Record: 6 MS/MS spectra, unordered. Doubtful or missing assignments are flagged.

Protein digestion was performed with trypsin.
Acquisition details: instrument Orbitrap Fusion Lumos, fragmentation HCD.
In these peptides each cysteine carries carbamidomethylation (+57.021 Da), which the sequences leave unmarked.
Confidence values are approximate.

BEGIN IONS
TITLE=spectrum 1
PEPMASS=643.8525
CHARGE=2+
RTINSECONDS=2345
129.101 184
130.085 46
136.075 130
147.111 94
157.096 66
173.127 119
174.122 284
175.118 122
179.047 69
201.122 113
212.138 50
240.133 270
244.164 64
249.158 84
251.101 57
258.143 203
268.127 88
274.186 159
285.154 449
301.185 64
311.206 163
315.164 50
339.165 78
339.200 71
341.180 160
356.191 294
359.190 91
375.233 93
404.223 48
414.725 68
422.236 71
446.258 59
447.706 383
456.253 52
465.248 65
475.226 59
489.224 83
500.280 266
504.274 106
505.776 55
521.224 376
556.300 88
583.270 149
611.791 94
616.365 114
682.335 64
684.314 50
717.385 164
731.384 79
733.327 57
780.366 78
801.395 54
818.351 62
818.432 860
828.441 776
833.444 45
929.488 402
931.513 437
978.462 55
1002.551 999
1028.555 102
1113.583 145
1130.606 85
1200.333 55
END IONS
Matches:
- K(+27.99)QAITNVESIR 80%
- (+27.99)-KQAITNVESIR 5%
Fragment assignments, assuming the first: 129.101 is a1, 175.118 is y1, 268.127 is b2-NH3, 285.154 is b2, 315.164 is internal TNV, 339.165 is b3-NH3, 356.191 is b3, 375.233 is y3, 504.274 is y4, 717.385 is y6, 818.432 is y7, 931.513 is y8, 1002.551 is y9, 1113.583 is y10-NH3, 1130.606 is y10

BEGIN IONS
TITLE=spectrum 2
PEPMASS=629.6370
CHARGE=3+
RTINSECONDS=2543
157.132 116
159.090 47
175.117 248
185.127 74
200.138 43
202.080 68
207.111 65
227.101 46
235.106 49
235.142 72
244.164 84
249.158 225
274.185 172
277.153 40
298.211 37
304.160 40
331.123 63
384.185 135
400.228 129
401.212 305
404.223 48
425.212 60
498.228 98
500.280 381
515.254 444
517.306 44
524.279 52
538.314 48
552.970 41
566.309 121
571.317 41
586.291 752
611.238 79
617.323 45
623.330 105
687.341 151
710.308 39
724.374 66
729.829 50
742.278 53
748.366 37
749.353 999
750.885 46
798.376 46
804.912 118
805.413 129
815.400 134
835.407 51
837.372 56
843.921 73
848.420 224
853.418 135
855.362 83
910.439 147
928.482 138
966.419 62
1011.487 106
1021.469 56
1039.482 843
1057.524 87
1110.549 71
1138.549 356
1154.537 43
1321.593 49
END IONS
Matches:
- ALLMHGTEGEVYANPQ(+0.98)R 98%
Modifications: deamidation on Q16; Elemental formula: C81H127N23O27S; Error: -5.3 ppm; Share of listed intensity explained: 66%
Fragment assignments: 157.132 is a2, 175.117 is y1, 185.127 is b2, 207.111 is internal YA-CO, 227.101 is internal PQ(+0.98), 235.106 is internal YA, 298.211 is b3, 304.160 is y2, 384.185 is y3-NH3, 401.212 is y3, 498.228 is y4-NH3, 515.254 is y4, 538.314 is a5, 566.309 is b5, 586.291 is y5, 623.330 is b6, 724.374 is b7, 729.829 is y13++, 749.353 is y6, 835.407 is b8-H2O, 848.420 is y7, 853.418 is b8, 910.439 is b9, 1011.487 is a10, 1021.469 is b10-H2O, 1039.482 is b10, 1110.549 is a11, 1138.549 is b11, 1321.593 is y12

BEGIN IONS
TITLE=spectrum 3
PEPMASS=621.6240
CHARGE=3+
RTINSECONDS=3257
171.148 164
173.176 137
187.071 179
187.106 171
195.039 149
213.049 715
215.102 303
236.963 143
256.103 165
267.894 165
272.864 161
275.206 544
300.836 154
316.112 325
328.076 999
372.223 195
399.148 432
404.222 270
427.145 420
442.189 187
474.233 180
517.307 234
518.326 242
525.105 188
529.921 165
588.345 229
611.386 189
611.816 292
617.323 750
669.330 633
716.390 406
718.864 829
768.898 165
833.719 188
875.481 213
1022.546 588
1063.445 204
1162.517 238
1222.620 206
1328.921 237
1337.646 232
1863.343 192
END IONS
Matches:
- D(-18.01)DDVVDAEFEEVKDKK 45%
- DD(-18.01)DVVDAEFEEVKDKK 45%
Fragment assignments, assuming the first: 187.071 is internal DA, 187.106 is y3-NH3++, 195.039 is b2-H2O, 213.049 is b2, 215.102 is internal DV, 275.206 is y2, 316.112 is internal DAE, 328.076 is b3, 372.223 is y3-H2O, 399.148 is a4, 427.145 is b4, 518.326 is y4, 611.816 is y10++, 669.330 is y11++, 718.864 is y12++, 875.481 is y7, 1022.546 is y8, 1222.620 is y10, 1337.646 is y11

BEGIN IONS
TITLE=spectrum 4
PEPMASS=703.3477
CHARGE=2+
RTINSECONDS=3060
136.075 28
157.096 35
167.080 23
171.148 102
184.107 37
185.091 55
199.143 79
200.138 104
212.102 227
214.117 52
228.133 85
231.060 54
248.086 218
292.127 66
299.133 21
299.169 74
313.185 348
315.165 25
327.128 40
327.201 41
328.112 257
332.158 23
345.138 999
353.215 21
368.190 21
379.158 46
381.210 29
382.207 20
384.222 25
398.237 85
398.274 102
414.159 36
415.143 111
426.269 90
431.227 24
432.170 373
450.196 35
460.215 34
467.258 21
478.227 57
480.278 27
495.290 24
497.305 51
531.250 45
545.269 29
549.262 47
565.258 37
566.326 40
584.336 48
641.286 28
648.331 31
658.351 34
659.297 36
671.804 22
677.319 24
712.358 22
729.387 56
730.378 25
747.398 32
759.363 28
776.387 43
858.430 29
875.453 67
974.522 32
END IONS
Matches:
- VVNIASYQVSPND 99%
Modifications: none; Elemental formula: C61H96N16O22; Error: -5.4 ppm; Share of listed intensity explained: 88%
Fragment assignments: 136.075 is immonium Y, 157.096 is internal SP-CO, 167.080 is internal SP-H2O, 171.148 is a2, 184.107 is internal PN-CO, 185.091 is internal SP, 199.143 is b2, 200.138 is internal NI-CO, 212.102 is internal PN, 214.117 is internal VN, 228.133 is internal NI, 231.060 is y2-NH3, 248.086 is y2, 292.127 is internal YQ, 299.133 is internal SPN, 299.169 is internal NIA, 313.185 is b3, 315.165 is internal QVS, 327.128 is y3-H2O, 327.201 is internal VNI, 328.112 is y3-NH3, 345.138 is y3, 379.158 is internal SYQ, 398.237 is internal VNIA, 398.274 is a4, 414.159 is y4-H2O, 415.143 is y4-NH3, 426.269 is b4, 432.170 is y4, 450.196 is internal ASYQ, 478.227 is internal SYQV, 480.278 is b5-NH3, 497.305 is b5, 566.326 is b6-H2O, 584.336 is b6, 641.286 is y6-H2O, 659.297 is y6, 729.387 is b7-H2O, 730.378 is b7-NH3, 747.398 is b7, 858.430 is b8-NH3, 875.453 is b8, 974.522 is b9

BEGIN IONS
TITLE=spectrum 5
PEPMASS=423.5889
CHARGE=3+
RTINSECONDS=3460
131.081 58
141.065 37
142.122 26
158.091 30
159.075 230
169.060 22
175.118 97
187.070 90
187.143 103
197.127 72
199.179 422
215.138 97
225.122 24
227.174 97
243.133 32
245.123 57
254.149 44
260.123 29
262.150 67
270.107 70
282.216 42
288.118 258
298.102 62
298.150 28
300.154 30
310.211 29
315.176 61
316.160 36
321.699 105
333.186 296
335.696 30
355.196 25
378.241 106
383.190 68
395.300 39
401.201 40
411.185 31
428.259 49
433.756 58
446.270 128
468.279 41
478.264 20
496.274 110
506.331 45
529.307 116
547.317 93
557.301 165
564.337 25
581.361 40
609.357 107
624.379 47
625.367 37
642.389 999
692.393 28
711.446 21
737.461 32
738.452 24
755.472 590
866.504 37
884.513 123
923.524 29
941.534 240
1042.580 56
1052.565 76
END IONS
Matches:
- LLTGELLT(-18.01)LASR 75%
Fragment assignments: 131.081 is internal TG-CO, 141.065 is internal TG-H2O, 158.091 is y1-NH3, 159.075 is internal TG, 169.060 is internal GE-H2O, 175.118 is y1, 187.070 is internal GE, 187.143 is internal LT-CO, 197.127 is internal LT(-18.01), 199.179 is a2, 215.138 is internal LT, 225.122 is internal EL-H2O, 227.174 is b2, 243.133 is internal EL, 245.123 is y2-NH3, 262.150 is y2, 270.107 is internal TGE-H2O, 288.118 is internal TGE, 300.154 is internal GEL, 310.211 is b3-H2O, 315.176 is y3-H2O, 316.160 is y3-NH3, 321.699 is y6++, 333.186 is y3, 355.196 is internal T(-18.01)LAS, 378.241 is y7++, 401.201 is internal LTGE, 428.259 is y4-H2O, 433.756 is y8-H2O++, 446.270 is y4, 496.274 is b5-H2O, 529.307 is y5, 609.357 is b6-H2O, 624.379 is y6-H2O, 625.367 is y6-NH3, 642.389 is y6, 737.461 is y7-H2O, 738.452 is y7-NH3, 755.472 is y7, 866.504 is y8-H2O, 884.513 is y8, 923.524 is y9-H2O, 941.534 is y9, 1042.580 is y10

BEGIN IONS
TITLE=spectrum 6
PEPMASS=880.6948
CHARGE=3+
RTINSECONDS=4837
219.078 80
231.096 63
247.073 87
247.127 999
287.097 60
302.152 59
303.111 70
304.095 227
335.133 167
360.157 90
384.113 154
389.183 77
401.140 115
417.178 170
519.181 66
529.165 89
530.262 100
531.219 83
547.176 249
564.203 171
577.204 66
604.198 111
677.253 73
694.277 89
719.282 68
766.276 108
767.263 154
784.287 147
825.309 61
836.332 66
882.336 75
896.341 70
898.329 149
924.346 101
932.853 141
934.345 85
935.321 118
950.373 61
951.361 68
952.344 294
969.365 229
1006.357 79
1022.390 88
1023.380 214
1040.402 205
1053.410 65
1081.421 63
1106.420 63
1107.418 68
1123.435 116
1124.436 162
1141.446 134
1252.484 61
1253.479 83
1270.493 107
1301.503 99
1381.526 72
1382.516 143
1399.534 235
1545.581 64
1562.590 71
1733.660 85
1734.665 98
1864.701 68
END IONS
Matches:
- GGDGNYGYNAATEEYGNMIDMGILD 99%
Modifications: none; Elemental formula: C111H162N28O43S2; Error: -6.3 ppm; Share of listed intensity explained: 75%
Fragment assignments: 219.078 is internal DM-CO, 231.096 is internal TE, 247.073 is internal DM, 247.127 is y2, 287.097 is b4, 302.152 is internal MGI, 303.111 is internal GNM, 304.095 is internal DMG, 335.133 is internal GNY, 360.157 is internal MID, 384.113 is b5-NH3, 401.140 is b5, 417.178 is internal IDMG, 530.262 is y5-H2O, 547.176 is b6-NH3, 564.203 is b6, 604.198 is b7-NH3, 766.276 is b8-H2O, 767.263 is b8-NH3, 784.287 is b8, 898.329 is b9, 951.361 is b10-H2O, 952.344 is b10-NH3, 969.365 is b10, 1022.390 is b11-H2O, 1023.380 is b11-NH3, 1040.402 is b11, 1123.435 is b12-H2O, 1141.446 is b12, 1252.484 is b13-H2O, 1253.479 is b13-H2O isotope, 1270.493 is b13, 1381.526 is b14-H2O, 1382.516 is b14-NH3, 1399.534 is b14, 1545.581 is b15-NH3, 1562.590 is b15, 1733.660 is b17, 1734.665 is b17 isotope, 1864.701 is b18